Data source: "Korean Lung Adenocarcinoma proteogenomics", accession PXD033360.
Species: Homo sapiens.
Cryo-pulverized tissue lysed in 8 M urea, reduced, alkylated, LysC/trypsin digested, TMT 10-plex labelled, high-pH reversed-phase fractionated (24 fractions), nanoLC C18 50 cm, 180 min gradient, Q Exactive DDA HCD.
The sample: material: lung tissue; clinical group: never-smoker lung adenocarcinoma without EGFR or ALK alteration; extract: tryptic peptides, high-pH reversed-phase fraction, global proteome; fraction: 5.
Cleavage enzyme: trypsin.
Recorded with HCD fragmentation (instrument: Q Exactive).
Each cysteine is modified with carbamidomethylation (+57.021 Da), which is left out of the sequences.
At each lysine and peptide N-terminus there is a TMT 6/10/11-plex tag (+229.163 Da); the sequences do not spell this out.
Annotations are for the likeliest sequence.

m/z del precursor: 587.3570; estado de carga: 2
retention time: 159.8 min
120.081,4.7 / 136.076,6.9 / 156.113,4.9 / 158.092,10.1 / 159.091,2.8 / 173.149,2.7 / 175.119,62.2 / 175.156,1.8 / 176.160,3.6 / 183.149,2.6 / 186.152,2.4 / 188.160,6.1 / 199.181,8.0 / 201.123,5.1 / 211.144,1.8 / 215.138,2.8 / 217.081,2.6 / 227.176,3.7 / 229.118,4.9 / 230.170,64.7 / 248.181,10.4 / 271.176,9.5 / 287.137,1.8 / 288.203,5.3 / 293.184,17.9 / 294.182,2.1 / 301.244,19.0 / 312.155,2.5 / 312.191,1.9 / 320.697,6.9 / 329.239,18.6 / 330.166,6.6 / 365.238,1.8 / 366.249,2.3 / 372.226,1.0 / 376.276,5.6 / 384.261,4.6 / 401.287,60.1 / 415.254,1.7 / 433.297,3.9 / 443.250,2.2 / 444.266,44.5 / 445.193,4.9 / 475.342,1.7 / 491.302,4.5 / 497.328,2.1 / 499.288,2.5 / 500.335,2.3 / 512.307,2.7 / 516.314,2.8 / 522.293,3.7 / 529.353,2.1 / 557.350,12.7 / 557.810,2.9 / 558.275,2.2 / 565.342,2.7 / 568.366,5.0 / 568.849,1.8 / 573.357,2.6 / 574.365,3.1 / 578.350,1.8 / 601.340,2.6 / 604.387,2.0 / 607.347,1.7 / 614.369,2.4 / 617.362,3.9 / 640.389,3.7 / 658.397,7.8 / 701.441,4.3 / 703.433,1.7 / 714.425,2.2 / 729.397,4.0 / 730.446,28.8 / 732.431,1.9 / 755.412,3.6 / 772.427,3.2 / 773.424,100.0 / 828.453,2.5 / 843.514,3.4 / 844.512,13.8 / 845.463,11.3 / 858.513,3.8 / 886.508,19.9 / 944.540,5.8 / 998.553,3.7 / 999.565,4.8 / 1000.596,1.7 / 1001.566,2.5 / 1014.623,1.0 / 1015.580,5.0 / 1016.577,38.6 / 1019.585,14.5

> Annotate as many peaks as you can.
y_1 175.119, y_2 288.203, y_3 401.287, y_4 516.314, y_5 617.362, y_6 730.446, b_1 329.239, b_2 444.266, b_3 557.350, b_4 658.397, b_5 773.424, b_6 886.508, y_1-17 158.092, y_2-17 271.176, y_3-17 384.261, y_4-17 499.288, y_7-17 828.453, b_4-18 640.389, b_5-18 755.412, a_1 301.244, a_3 529.353, a_6 858.513, p-18^2 578.350, int LI-28 199.181, int DI-28 201.123, int IT 215.138, int TD 217.081, int LI 227.176, int DI 229.118, int DIT-18 312.155, int DIT 330.166, int ITDL 443.250, int DITD 445.193, intact tag 230.170

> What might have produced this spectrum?
VDITDLIR 0.99

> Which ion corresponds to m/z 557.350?
mz=557.350; ion=b_3; description=the first 3 residues (VDI), charge 1+

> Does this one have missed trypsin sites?
None present.

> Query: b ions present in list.
b1, b2, b3, b4, b5 and b6.